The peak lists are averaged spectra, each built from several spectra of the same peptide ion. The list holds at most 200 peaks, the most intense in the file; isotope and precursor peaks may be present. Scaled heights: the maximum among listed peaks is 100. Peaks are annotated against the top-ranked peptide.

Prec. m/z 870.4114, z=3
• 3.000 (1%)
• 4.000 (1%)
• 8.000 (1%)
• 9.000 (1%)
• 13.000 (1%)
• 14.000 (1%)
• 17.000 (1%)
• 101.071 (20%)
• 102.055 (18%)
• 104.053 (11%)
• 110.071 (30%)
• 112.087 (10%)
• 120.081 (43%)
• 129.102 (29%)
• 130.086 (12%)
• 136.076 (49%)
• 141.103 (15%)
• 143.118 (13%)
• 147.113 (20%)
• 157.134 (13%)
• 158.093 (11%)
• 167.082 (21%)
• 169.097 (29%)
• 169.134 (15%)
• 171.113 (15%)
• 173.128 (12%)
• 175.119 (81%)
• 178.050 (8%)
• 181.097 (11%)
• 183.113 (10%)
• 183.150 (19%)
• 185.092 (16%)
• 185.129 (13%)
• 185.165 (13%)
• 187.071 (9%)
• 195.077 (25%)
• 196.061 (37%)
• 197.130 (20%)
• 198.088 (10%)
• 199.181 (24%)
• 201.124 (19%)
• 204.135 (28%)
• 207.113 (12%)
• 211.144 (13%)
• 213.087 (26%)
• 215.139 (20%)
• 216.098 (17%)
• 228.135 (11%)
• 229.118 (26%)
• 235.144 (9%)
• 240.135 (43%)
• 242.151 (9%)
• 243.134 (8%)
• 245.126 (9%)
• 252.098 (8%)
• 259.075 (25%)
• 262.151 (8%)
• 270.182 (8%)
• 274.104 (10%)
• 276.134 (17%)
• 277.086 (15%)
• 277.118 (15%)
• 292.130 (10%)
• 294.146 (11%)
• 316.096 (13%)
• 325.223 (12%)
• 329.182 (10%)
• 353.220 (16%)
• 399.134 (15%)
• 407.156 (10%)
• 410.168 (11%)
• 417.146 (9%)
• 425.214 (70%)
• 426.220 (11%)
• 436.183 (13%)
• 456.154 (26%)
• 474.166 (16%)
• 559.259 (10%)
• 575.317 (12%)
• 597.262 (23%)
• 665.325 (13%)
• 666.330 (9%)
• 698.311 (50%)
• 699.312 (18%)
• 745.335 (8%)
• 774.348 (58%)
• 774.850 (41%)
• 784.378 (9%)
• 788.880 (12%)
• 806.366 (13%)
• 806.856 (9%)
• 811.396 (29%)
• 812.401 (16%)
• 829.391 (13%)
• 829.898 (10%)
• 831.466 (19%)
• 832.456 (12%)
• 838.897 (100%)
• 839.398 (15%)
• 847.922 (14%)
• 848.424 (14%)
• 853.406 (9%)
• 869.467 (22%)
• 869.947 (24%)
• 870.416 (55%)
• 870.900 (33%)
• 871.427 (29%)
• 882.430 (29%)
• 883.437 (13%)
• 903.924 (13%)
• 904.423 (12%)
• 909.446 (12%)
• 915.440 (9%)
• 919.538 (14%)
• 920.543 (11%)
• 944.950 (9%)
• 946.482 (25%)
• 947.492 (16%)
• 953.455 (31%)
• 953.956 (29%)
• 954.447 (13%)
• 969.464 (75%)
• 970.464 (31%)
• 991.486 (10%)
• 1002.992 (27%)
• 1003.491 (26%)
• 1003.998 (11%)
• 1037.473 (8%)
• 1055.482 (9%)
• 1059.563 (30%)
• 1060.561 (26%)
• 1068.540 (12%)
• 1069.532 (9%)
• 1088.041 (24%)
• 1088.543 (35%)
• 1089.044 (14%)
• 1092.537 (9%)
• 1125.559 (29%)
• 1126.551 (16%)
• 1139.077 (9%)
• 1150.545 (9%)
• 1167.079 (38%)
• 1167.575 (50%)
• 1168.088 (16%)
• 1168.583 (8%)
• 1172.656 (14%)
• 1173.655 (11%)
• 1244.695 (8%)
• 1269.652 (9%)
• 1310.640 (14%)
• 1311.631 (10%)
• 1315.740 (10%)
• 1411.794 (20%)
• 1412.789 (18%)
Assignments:
- 175.119: y1 +R
- 262.151: y2 +S
- 425.214: y3 +Y
- 597.262: y5 +GD
- 698.311: y6 +T
- 811.396: y7 +I
- 882.430: y8 +A
- 969.464: y9 +S
- 1068.540: y10 +V
- 1125.559: y11 +G
- 1310.640: y13 +GQ
- 853.406: y16^2+ +E(na)LM
- 903.924: y17^2+ +T
- 953.455: y18^2+ +V
- 1002.992: y19^2+ +V
- 1088.041: y21^2+ +GL
- 1167.079: y23^2+ +GT
- 277.086: b2 +EM(ox)
- 1055.482: b10
- 158.093: y1-NH3
- 245.126: y2-NH3
- 944.950: y18-NH3^2+
- 213.087: b2-CH4SO
- 259.075: b2-H2O
- 316.096: b3-H2O
- 417.146: b4-H2O
- 474.166: b5-H2O
- 991.486: b10-CH4SO
- 1037.473: b10-H2O
- 1150.545: b11-H2O
- 102.055: a1
- 870.416: precursor^3+
- 198.088: int(GTG-H2O)
- 216.098: int(GTG)
- 270.182: int(GLV)
- 274.104: int(TGD)
- 329.182: int(GTGL)
- 101.071: imm(Q)
- 104.053: imm(M)
- 112.087: imm(R-NH3)
- 136.076: imm(Y)
- 426.220: y3 iso1
- 699.312: y6 iso1
- 812.401: y7 iso1
- 883.437: y8 iso1
- 904.423: y17^2+ iso1
- 953.956: y18^2+ iso1
- 954.447: y18^2+ iso2
- 970.464: y9 iso1
- 1003.491: y19^2+ iso1
- 1003.998: y19^2+ iso2
- 1069.532: y10 iso1
- 1088.543: y21^2+ iso1
- 1089.044: y21^2+ iso2
- 1126.551: y11 iso1
- 1167.575: y23^2+ iso1
- 1168.088: y23^2+ iso2
- 1168.583: y23^2+ iso3
- 1311.631: y13 iso1
Top hit: EM(ox)GTGLVVTELMGQGVSAITGDYSR with a sodium ion in place of a proton (+21.982 Da) (unlocalised)
Reliability: 0.99
Protein match: Metalloprotease PmbA (pmbA, P0AFK0)

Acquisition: Sample species: Escherichia coli. Fragmentation: HCD.